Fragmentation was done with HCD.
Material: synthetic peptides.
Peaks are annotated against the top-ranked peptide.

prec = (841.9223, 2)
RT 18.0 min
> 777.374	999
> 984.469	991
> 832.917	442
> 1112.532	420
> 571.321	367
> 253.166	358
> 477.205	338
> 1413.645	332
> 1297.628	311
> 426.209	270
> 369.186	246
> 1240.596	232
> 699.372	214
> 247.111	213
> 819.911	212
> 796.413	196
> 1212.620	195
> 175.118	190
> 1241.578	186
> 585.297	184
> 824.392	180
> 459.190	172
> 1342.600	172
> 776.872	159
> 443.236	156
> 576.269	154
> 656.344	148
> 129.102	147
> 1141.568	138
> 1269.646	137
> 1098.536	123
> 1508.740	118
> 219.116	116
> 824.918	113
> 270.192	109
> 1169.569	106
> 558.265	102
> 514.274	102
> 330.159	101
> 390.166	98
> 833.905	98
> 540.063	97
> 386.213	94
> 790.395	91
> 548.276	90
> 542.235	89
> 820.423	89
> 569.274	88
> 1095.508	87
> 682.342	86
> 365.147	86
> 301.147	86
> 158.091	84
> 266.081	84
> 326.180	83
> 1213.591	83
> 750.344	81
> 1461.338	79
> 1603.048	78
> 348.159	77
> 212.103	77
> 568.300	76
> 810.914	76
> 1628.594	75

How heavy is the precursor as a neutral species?
Neutral mass = 2 × (m/z − 1.00728) = 1681.830 Da.

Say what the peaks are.
175.12 is y1 | 386.21 is y4 | 443.24 is y5 | 514.27 is y6 | 656.34 is y8 | 984.47 is y11 | 1112.53 is y12 | 1241.58 is y13 | 1342.60 is y14 | 1413.65 is y15 | 270.19 is b2 | 571.32 is b5 | 699.37 is b6 | 1098.54 is b10 | 1169.57 is b11 | 585.30 is b11++ | 1240.60 is b12 | 1297.63 is b13 | 1508.74 is b16 | 158.09 is y1-NH3 | 369.19 is y4-NH3 | 426.21 is y5-NH3 | 1095.51 is y12-NH3 | 776.87 is y16-NH3++ | 253.17 is b2-NH3 | 682.34 is b6-NH3 | 1141.57 is a11 | 1212.62 is a12 | 832.92 is prec-H2O++ | 212.10 is GPG internal | 542.24 is PC(+57.02)AAAA internal

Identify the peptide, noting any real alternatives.
#1 LRATEQPC(+57.02)AAAAGPGGR, 0.99

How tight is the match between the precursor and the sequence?
Theoretical m/z 841.9232; mass error -1.1 ppm.

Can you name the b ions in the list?
b2, b5, b6, b10, b11, b12, b13 and b16.

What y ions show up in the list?
y1, y4, y5, y6, y8, y11, y12, y13, y14 and y15.

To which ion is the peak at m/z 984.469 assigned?
m/z 984.469 is due to y11, that is, the last 11 residues (PCAAAAGPGGR), charge 1+.